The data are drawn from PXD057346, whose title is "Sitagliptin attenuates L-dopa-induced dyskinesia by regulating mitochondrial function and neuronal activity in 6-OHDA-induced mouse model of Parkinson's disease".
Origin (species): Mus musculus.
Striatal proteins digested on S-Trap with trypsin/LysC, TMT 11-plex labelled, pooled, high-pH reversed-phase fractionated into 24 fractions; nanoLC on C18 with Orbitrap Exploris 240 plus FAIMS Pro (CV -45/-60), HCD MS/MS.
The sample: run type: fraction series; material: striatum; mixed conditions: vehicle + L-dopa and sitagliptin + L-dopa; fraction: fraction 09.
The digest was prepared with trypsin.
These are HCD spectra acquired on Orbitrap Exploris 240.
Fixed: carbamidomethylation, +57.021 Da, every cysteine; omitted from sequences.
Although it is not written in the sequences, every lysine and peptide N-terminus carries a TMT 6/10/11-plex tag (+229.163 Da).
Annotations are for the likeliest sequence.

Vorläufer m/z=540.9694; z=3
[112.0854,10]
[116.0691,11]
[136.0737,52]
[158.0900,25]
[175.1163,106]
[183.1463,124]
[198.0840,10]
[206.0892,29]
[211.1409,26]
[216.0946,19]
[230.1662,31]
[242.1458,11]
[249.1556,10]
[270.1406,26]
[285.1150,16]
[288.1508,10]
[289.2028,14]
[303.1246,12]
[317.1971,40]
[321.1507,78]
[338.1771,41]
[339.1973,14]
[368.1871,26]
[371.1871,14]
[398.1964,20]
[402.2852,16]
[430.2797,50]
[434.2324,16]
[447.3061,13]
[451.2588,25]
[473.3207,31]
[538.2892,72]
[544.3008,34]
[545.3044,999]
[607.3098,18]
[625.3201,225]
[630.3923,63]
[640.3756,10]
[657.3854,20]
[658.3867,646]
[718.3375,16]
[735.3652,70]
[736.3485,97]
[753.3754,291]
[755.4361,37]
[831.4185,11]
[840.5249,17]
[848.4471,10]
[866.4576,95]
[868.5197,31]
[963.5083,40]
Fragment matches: y1 +R 175.1163; y2 +Y 338.1771; y3 +L 451.2588; y4 +S 538.2892; y5 +S 625.3201; y6 +Q 753.3754; y7 +I 866.4576; y8 +P 963.5083; b1 +S 317.1971; b2 +I 430.2797; b3 +D 545.3044; b4 +L 658.3867; b5 +P 755.4361; b6 +I 868.5197; y1-NH3 158.0900; y2-NH3 321.1507; y3-NH3 434.2324; y5-H2O 607.3098; y6-H2O 735.3652; y6-NH3 736.3485; y6-H2O++ 368.1871; y7-H2O 848.4471; b4-H2O 640.3756; a1 289.2028; a2 402.2852; a4 630.3923; a6 840.5249; int. LP-CO 183.1463; int. QS-H2O 198.0840; int. LP 211.1409; int. QS 216.0946; int. IQ 242.1458; int. SSL-H2O 270.1406; int. QSS-H2O 285.1150; int. SSL 288.1508; int. QSS 303.1246; int. PIQ 339.1973; immonium R-NH3 112.0854; immonium Y 136.0737; whole tag 230.1662
Matches: {"SIDLPIQSSLYR": "99%"}
Molecular formula: C70[13C]4H122N17[15N]O22
Theoretical neutral mass: 1619.9086 Da
Cleavages seen: 11 of 11
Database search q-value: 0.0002
Source protein: Heat shock 70 kDa protein 4L (Hspa4l, P48722)
Position in protein: 579-590
Stretches of unproven order: none